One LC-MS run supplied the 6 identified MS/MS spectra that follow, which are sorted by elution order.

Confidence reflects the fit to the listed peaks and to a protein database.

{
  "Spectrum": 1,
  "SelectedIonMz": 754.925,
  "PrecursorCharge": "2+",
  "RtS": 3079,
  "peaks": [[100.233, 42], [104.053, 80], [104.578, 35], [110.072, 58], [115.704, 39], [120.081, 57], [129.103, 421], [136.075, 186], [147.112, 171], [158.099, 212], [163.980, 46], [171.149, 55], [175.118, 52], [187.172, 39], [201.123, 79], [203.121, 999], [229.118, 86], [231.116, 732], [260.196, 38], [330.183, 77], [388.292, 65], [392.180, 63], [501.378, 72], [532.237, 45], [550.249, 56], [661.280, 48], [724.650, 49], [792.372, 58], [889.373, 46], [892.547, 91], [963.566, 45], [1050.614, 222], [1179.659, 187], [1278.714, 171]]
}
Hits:
#1 MVVESAYEVIKLK: 99%
Modifications: none | Source protein: L-lactate dehydrogenase B chain (LDHB, P07195) | Taxon: Homo sapiens | Measured neutral mass: 1507.835 Da
Peak identities: imm. M (104.053), y1-H2O+ (129.103), imm. Y (136.075), y1+ (147.112), int. VE-CO (201.123), a2+ (203.121), int. VE (229.118), b2+ (231.116), y2+ (260.196), b3+ (330.183), y3+ (388.292), int. YEV (392.180), y4+ (501.378), y7+ (892.547), y9+ (1050.614), y10+ (1179.659), y11+ (1278.714)

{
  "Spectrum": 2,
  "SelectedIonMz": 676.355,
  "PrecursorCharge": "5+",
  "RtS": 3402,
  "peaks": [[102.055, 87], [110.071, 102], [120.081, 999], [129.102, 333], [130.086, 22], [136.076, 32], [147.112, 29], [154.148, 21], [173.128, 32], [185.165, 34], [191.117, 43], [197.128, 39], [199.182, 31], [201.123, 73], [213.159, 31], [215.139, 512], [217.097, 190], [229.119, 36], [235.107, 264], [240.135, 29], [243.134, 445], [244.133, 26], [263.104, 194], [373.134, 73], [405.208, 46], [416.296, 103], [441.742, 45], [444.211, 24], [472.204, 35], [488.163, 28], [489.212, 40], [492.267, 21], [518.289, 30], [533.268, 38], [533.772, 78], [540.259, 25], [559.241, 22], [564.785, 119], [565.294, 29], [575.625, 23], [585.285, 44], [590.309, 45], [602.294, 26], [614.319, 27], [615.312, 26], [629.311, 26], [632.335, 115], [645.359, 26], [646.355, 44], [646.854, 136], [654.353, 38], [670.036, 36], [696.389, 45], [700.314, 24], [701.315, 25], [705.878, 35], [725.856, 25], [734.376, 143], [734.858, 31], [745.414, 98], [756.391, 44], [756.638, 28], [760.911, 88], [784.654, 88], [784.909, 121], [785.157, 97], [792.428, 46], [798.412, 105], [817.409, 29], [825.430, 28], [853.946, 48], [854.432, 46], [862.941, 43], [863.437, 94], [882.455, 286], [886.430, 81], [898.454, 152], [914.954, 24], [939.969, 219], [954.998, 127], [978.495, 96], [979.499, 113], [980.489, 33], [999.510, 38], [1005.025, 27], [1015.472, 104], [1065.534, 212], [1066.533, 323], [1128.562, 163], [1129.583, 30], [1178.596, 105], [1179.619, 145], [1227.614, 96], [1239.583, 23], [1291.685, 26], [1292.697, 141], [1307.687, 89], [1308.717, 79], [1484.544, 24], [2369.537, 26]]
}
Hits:
#1 LELSDNRVSGGLEVLAEKC(cam)PNLTHLNLSGNK: 99%
Modifications: carbamidomethylation on C19 | Source protein: Acidic leucine-rich nuclear phosphoprotein 32 family member A (ANP32A, P39687) | Taxon: Homo sapiens | Measured neutral mass: 3376.739 Da
Peak identities: imm. E (102.055), imm. H (110.071), y1-H2O+ (129.102), y1-NH3+ (130.086), y1+ (147.112), a2+ (215.139), b2+ (243.134), y2-NH3+ (244.133), y4+ (405.208), y8++ (441.742), int. AEKC(cam) (489.212), y9++ (492.267), y5+ (518.289), b5-H2O+ (540.259), b11++ (564.785), y15+++ (575.625), y6-H2O+ (614.319), y6-NH3+ (615.312), y6+ (632.335), y12-H2O++ (645.359), y12++ (654.353), y18+++ (670.036), y13-NH3++ (725.856), y13++ (734.376), y7+ (745.414), y14++ (798.412), y15-H2O++ (853.946), y15-NH3++ (854.432), y15++ (862.941), y16++ (898.454), y17++ (954.998), b11+ (1128.562), y12+ (1307.687)
Another precursor seems to contribute: FDGGEEVLISGEFNDLRK, charge 3, m/z 675.67; its peaks: b2+ (263.104), y3+ (416.296), y6+ (792.428), y8+ (978.495), y9+ (1065.534)

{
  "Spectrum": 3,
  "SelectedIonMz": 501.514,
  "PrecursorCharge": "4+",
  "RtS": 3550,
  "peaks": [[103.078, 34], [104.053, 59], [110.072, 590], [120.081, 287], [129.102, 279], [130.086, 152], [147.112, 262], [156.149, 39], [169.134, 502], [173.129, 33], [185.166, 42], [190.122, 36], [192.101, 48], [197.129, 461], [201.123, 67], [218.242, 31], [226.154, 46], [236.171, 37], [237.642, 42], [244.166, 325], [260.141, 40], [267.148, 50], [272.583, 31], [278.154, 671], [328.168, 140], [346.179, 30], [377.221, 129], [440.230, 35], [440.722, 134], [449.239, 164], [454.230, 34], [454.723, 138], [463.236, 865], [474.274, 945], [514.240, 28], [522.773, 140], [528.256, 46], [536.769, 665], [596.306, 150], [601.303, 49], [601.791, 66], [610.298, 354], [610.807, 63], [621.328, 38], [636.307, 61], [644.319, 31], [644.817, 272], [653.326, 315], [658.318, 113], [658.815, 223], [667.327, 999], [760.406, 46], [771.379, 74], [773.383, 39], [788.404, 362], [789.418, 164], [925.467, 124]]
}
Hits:
#1 QDRFAGLHFFNPVPVMK: 99%
Modifications: none | Source protein: Hydroxyacyl-coenzyme A dehydrogenase, mitochondrial (HADH, Q16836) | Taxon: Homo sapiens | Measured neutral mass: 2002.027 Da
Peak identities: imm. M (104.053), imm. H (110.072), imm. F (120.081), y1-H2O+ (129.102), y1-NH3+ (130.086), y1+ (147.112), int. PV-CO (169.134), int. PV (197.129), y4++ (237.642), y2-H2O+ (260.141), y2+ (278.154), int. PVM (328.168), y3+ (377.221), b8-H2O++ (454.230), b8-NH3++ (454.723), b8++ (463.236), y4+ (474.274), b9-NH3++ (528.256), b9++ (536.769), b10-H2O++ (601.303), b10-NH3++ (601.791), b10++ (610.298), b11-H2O++ (658.318), b11-NH3++ (658.815), b11++ (667.327), a7+ (760.406), b7-NH3+ (771.379), b7+ (788.404), b8+ (925.467)

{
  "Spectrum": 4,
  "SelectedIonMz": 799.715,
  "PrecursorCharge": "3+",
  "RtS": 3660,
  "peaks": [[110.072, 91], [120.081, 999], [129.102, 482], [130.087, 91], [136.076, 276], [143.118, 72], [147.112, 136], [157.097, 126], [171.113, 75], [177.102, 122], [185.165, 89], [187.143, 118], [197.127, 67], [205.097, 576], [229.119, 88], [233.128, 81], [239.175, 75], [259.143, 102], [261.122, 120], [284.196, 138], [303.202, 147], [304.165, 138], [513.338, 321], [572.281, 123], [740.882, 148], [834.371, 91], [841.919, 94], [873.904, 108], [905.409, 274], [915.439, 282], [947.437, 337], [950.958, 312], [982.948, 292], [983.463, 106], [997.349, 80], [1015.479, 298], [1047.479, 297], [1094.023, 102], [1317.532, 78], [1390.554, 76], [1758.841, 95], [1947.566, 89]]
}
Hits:
#1 FGVEAFSDC(cam)LRYEM(ox)YPLGVK: 90%
Modifications: carbamidomethylation on C9 and oxidation on M14 | Source protein: D-beta-hydroxybutyrate dehydrogenase, mitochondrial (BDH1, Q02338) | Taxon: Homo sapiens | Measured neutral mass: 2396.123 Da
Peak identities: imm. F (120.081), y1-H2O+ (129.102), y1-NH3+ (130.087), imm. Y (136.076), y1+ (147.112), int. GV (157.097), a2+ (177.102), b2+ (205.097), int. VE (229.119), int. YP-CO (233.128), int. YP (261.122), y3+ (303.202), b3+ (304.165), y5+ (513.338), y14++ (873.904), y15-CH4SO++ (915.439), y15++ (947.437), y16-CH4SO++ (950.958), y16++ (982.948), y17-CH4SO++ (1015.479), y17++ (1047.479)
Another precursor seems to contribute: GLILTLKGEPGGQTQAFDFYSR, charge 3, m/z 800.09; its peaks: b2+ (171.113), b3+ (284.196), y4+ (572.281), y6+ (834.371), y7+ (905.409)

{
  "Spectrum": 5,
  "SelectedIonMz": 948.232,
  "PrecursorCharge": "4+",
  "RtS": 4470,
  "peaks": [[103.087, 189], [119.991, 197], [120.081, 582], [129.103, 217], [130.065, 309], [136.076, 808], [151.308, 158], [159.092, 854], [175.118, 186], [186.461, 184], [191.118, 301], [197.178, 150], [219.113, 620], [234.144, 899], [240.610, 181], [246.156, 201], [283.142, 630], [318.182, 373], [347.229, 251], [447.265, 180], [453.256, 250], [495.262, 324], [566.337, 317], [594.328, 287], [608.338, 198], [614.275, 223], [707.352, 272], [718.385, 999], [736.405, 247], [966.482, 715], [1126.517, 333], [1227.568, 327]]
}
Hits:
#1 FAVYLPPKAETGKC(cam)PALYWLSGLTC(cam)TEQNFISK: 90%
Modifications: carbamidomethylation on C14 and carbamidomethylation on C25 | Source protein: S-formylglutathione hydrolase (ESD, P10768) | Taxon: Homo sapiens | Measured neutral mass: 3788.899 Da
Peak identities: imm. F (120.081), y1-H2O+ (129.103), imm. Y (136.076), imm. W (159.092), a2+ (191.118), b2+ (219.113), y2+ (234.144), b3+ (318.182), y3+ (347.229), a5+ (566.337), b5+ (594.328), y5+ (608.338), y10++ (614.275), y6-H2O+ (718.385), y6+ (736.405), y8+ (966.482), y9+ (1126.517), y10+ (1227.568)

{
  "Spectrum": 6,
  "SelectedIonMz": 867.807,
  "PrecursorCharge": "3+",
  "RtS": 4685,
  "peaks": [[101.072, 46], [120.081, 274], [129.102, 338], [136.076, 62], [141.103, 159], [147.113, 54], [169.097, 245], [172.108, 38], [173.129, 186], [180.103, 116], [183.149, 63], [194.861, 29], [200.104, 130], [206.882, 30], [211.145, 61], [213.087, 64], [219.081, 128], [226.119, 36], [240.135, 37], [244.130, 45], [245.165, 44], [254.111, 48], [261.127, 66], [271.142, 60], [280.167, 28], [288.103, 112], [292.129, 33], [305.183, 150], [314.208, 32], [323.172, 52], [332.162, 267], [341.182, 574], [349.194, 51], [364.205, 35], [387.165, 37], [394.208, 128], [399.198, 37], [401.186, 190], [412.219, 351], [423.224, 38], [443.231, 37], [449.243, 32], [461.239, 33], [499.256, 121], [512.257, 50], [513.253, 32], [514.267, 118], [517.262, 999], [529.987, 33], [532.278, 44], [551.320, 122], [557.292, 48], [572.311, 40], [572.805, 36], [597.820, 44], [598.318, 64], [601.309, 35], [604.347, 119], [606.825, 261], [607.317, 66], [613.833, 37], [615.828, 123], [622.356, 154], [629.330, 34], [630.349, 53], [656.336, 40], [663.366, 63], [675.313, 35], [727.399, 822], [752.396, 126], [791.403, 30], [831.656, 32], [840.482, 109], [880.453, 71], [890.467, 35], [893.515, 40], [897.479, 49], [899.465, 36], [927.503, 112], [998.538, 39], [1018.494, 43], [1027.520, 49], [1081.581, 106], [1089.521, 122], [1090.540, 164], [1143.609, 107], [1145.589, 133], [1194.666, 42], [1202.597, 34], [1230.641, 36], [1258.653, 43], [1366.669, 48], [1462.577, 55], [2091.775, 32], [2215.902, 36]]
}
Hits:
#1 QAAQKLEQFVSILM(ox)ASIPLPDKAS: 99%
Modifications: oxidation on M14 | Source protein: Purine nucleoside phosphorylase (PNP, P00491) | Taxon: Homo sapiens | Measured neutral mass: 2600.399 Da
Peak identities: a1+ (101.072), imm. F (120.081), a2+ (172.108), int. IP-CO (183.149), b2+ (200.104), int. IP (211.145), int. PD (213.087), int. M(ox)A (219.081), int. DK (244.130), b3-NH3+ (254.111), int. LM(ox) (261.127), b3+ (271.142), y3+ (305.183), int. SIL (314.208), int. LM(ox)A (332.162), int. PDK (341.182), y7++ (364.205), b4+ (399.198), int. PDKA (412.219), int. PLPD (423.224), b8++ (449.243), int. SILM(ox) (461.239), y5-H2O+ (499.256), b9-NH3++ (514.267), y5+ (517.262), int. PLPDK (551.320), b10++ (572.311), b11-H2O++ (606.825), b11-NH3++ (607.317), b11++ (615.828), int. PLPDKA (622.356), y6+ (630.349), b12-H2O++ (663.366), y7+ (727.399), b7-NH3+ (752.396), y8+ (840.482), b8-NH3+ (880.453), b8+ (897.479), y9+ (927.503), y10+ (998.538), b9-NH3+ (1027.520), b10+ (1143.609), y11+ (1145.589), y12-CH4SO+ (1194.666), b11+ (1230.641), y12+ (1258.653)

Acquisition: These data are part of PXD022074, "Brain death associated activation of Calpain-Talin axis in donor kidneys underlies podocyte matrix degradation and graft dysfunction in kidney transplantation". The biological material was derived from Homo sapiens. The study asks whether proteolytic degradation of podocyte cytoskeletal proteins in kidneys donated after brain death relates to post-transplant graft dysfunction. Pooled donor kidney biopsies from suboptimal and good outcome groups were separated by SDS-PAGE, and gel lanes were cut into slices for protein topography and migration analysis (PROTOMAP). Each pool was run in two aliquot lanes. Recorded for this sample: run type: fraction series; material: kidney cortex biopsy, pooled; fraction: gel slice 17. Proteins were digested with trypsin. The data come from Q Exactive HF.